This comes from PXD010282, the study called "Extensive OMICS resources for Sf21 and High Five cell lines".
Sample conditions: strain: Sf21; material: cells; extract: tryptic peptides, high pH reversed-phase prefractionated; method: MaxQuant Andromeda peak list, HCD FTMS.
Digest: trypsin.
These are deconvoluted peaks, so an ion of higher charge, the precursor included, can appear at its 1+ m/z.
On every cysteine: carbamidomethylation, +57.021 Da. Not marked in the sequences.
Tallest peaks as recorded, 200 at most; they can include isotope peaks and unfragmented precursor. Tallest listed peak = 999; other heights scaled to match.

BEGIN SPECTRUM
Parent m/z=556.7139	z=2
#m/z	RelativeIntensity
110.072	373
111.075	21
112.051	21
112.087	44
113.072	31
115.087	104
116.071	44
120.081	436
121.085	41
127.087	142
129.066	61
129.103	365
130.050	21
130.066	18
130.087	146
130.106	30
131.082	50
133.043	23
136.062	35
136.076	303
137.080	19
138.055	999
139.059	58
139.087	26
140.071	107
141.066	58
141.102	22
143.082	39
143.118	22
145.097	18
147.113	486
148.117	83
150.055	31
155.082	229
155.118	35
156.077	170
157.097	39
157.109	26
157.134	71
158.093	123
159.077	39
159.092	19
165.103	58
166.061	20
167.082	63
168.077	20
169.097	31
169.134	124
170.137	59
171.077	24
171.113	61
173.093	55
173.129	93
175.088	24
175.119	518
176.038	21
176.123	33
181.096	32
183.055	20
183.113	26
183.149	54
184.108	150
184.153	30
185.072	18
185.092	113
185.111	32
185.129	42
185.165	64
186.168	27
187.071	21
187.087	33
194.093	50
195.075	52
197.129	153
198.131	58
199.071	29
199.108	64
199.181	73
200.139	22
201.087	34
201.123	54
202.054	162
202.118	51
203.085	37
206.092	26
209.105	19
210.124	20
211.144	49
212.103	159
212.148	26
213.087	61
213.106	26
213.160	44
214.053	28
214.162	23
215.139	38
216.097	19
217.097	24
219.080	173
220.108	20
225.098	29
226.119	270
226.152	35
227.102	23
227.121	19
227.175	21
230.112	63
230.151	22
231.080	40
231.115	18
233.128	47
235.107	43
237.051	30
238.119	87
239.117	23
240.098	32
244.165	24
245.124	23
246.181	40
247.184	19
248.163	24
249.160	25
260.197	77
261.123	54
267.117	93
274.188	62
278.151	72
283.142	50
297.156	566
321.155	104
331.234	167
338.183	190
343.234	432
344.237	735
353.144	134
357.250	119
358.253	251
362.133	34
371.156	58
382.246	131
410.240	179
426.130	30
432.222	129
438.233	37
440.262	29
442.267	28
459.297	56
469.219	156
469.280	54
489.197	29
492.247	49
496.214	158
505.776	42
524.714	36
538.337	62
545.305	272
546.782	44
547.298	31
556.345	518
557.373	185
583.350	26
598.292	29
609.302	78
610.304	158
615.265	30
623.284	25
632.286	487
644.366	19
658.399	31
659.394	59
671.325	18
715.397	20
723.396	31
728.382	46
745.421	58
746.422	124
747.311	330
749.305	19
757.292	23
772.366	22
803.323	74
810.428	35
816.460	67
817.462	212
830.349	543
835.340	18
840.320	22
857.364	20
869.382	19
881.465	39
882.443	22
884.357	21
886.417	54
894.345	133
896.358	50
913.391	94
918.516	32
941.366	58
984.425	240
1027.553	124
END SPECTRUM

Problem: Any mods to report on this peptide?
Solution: Yes, namely oxidation on M2 and oxidation on M3.

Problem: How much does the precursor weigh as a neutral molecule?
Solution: Neutral mass = 2 × (m/z − 1.00728) = 1111.413 Da.

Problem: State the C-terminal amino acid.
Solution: Arginine, R.

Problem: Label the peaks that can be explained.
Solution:
* 175.119 = y(1)
* 338.183 = y(2)
* 469.219 = y(3)
* 632.286 = y(4)
* 747.311 = y(5)
* 894.345 = y(6)
* 219.080 = b(2)
* 157.109 = y(1)-H2O
* 158.093 = y(1)-NH3
* 321.155 = y(2)-NH3
* 615.265 = y(4)-NH3
* 830.349 = y(6)-CH4SO
* 155.082 = b(2)-CH4SO
* 524.714 = prec-CH4SO^2+
* 112.087 = imm R-NH3
* 136.076 = imm Y
* 137.080 = imm Y iso1
* 176.123 = y(1) iso1

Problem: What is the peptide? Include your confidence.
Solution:
* AM[Oxidation]M[Oxidation]DYMYR [99%]

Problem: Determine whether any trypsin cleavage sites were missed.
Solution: Zero.